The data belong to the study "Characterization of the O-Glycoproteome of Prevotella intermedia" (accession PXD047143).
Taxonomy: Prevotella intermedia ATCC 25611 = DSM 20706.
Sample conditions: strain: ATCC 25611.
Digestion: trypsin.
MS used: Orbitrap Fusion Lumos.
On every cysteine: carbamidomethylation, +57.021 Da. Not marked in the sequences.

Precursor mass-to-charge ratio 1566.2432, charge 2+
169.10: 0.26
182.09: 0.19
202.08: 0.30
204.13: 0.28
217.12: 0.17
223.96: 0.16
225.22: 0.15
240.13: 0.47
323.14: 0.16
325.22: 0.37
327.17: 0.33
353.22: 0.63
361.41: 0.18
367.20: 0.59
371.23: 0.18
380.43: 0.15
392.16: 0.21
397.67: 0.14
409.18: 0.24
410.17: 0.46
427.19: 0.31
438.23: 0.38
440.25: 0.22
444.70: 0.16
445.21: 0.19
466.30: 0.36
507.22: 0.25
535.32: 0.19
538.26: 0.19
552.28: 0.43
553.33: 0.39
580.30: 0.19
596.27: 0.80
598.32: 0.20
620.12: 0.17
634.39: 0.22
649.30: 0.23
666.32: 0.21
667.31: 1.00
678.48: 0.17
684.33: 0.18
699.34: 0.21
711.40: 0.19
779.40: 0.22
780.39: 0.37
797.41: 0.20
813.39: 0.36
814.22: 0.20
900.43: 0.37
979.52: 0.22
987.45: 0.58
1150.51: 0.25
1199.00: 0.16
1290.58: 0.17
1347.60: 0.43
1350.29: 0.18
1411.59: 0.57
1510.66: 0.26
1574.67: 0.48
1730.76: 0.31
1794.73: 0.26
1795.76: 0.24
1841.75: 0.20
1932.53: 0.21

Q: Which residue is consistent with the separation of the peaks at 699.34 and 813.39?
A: The spacing of 114.05 matches asparagine (N), whose residue mass is 114.04.

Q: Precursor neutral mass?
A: Evaluating 2 × (m/z − 1.00728) gives 3130.472 Da.

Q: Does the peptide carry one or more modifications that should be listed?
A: Yes, the peptide carries oxidation on M20.

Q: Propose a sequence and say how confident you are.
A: QAGTSPAAILSVLQGYYGGM(+15.99)YSSNFNAYGK [very high]

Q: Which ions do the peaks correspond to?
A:
169.10,internal PA
182.09,b2-H2O
202.08,internal SN
204.13,y2
240.13,internal PAA
327.17,internal SPAA
353.22,internal PAAI
367.20,y3
427.19,b5-H2O
438.23,y4
445.21,b5
466.30,internal PAAIL
552.28,y5
553.33,internal PAAILS
596.27,b7-NH3
666.32,b8-H2O
667.31,b8-NH3
684.33,b8
699.34,y6
779.40,b9-H2O
780.39,b9-NH3
797.41,b9
813.39,y7
900.43,y8
979.52,b11-H2O
987.45,y9
1150.51,y10
1290.58,y12-CH4SO
1347.60,y13-CH4SO
1411.59,y13
1510.66,y14-CH4SO
1574.67,y14
1794.73,y16

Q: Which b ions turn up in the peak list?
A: b5, b8 and b9.

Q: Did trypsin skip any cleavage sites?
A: No missed sites.

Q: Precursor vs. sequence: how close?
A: Computed m/z 1566.2426, giving +0.4 ppm error.